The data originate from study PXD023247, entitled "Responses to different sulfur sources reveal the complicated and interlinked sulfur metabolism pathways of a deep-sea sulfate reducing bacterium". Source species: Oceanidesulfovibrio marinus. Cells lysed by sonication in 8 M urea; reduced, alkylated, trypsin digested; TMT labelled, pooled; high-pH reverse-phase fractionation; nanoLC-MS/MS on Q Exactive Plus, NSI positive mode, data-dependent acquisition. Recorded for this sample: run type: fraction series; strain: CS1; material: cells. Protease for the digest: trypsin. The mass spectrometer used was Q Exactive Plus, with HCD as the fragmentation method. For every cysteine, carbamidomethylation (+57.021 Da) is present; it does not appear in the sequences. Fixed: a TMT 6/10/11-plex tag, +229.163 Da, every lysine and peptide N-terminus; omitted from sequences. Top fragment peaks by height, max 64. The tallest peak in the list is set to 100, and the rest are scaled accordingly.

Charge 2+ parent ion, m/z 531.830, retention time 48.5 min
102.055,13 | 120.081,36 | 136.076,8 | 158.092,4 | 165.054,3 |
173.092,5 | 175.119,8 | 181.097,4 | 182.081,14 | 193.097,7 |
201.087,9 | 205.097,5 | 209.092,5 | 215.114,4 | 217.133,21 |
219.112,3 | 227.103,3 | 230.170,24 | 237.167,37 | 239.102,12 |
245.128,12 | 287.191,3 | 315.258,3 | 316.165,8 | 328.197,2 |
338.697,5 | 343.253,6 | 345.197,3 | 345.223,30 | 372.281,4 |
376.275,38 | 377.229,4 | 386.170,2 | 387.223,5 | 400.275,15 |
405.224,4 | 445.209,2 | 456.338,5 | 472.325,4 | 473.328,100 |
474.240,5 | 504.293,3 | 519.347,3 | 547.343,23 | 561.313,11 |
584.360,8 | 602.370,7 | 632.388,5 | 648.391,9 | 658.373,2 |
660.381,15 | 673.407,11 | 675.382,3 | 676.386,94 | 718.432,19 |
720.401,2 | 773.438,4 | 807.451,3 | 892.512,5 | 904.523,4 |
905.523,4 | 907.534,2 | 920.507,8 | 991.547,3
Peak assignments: none made
Candidates: no confident match
Precursor neutral mass: 1061.645 Da